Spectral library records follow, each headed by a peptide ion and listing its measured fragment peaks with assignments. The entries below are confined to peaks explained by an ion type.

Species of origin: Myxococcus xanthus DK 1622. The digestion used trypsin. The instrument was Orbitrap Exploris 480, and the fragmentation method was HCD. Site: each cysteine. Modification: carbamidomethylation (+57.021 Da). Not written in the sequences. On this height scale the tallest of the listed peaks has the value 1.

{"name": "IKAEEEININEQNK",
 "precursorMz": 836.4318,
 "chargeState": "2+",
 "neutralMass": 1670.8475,
 "peak_mz": [261.156,295.211,313.223,329.181,357.176,371.203,372.189,389.215,442.266,459.174,486.219,518.258,571.307,615.273,632.299,700.358,771.385,779.889,813.435,827.421,827.922,842.398,859.424,927.483,972.510,1040.562,1101.543,1230.596,1283.645,1359.648,1411.699,1412.707,1430.677],
 "rel_int": [0.17,0.04,0.12,0.03,0.14,0.04,0.07,0.10,0.06,0.04,0.05,0.09,0.09,0.06,0.32,0.17,0.05,0.51,0.16,0.14,0.32,0.05,0.39,0.12,0.24,0.18,0.21,0.25,0.10,0.32,0.05,0.07,1.00],
 "annotation": ["y2","b3-H2O","b3","KAE internal","EIN internal","y3-H2O","y3-NH3","y3","b4","AEEE internal","EEIN internal","y4","b5","y5-NH3","y5","b6","y13-NH3^2","y13^2","b7","precursor-H2O^2","precursor-NH3^2","y7-NH3","y7","b8","y8","b9","y9","y10","b11","y11","b12","b12 13C","y12"]}
Estimated confidence: almost certain

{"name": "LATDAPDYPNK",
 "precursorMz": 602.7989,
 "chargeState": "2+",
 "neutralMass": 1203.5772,
 "peak_mz": [261.156,270.108,286.177,288.119,340.196,341.181,358.208,367.180,376.149,383.190,401.205,402.698,454.231,472.242,510.733,521.272,537.249,593.792,715.337,733.352,804.389,829.372,919.415,1020.463,1073.483,1091.501],
 "rel_int": [0.07,0.09,0.07,0.18,0.04,0.05,0.55,0.14,0.04,0.07,0.07,0.08,0.09,0.07,0.04,0.33,0.22,0.20,0.03,1.00,0.49,0.06,0.34,0.63,0.04,0.21],
 "annotation": ["y2","ATD-H2O internal","b3","ATD internal","y3-H2O","y3-NH3","y3","y6^2","PDY internal","b4-H2O","b4","y7^2","b5-H2O","b5","y9^2","y4","y10-H2O^2","precursor-H2O^2","y6-H2O","y6","y7","b8-H2O","y8","y9","y10-H2O","y10"]}
Estimated confidence: highly likely

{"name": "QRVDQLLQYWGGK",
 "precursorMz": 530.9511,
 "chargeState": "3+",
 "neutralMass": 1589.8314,
 "peak_mz": [261.156,305.159,305.650,314.164,350.149,361.698,362.193,369.681,370.705,418.241,426.222,447.235,478.208,482.234,499.263,599.323,609.306,610.298,627.321,712.410,721.332,723.372,738.357,740.405,825.492,834.411,836.457,851.440,853.485,964.519],
 "rel_int": [0.32,0.05,0.05,0.21,0.04,0.03,0.04,0.03,0.09,0.03,0.03,0.35,0.03,0.05,0.30,0.03,0.04,0.57,1.00,0.21,0.45,0.09,0.66,0.90,0.04,0.04,0.04,0.38,0.19,0.05],
 "annotation": ["y3","b5-H2O^2","y5^2","b5^2","YW internal","b6-H2O^2","b6-NH3^2","y6^2","b6^2","b7-H2O^2","y7^2","y4","QYW internal","b4-NH3","b4","a5","b5-H2O","y5","b5","a6","y6-NH3","b6-NH3","y6","b6","a7","y7-NH3","b7-NH3","y7","b7","y8"]}
Estimated confidence: almost certain

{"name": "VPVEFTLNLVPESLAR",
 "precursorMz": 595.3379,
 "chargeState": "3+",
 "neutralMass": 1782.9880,
 "peak_mz": [314.132,326.172,329.181,336.688,386.217,425.243,446.271,473.243,572.312,574.285,575.318,654.352,655.349,672.367,768.429,771.439,786.438,882.480,883.459,900.482,995.559,996.546,1013.572],
 "rel_int": [0.01,0.05,0.01,0.26,0.01,0.02,0.10,0.03,0.02,0.01,0.06,0.01,0.05,1.00,0.02,0.03,0.06,0.03,0.04,0.28,0.01,0.03,0.14],
 "annotation": ["PES internal","PVE internal","TLN internal","y6^2","y7^2","b4","y4","PVEF internal","b5","PVEFT internal","y5","y6-H2O","b6-H2O","y6","b7-H2O","y7","b7","b8-H2O","b8-NH3","b8","b9-H2O","b9-NH3","b9"]}
Estimated confidence: almost certain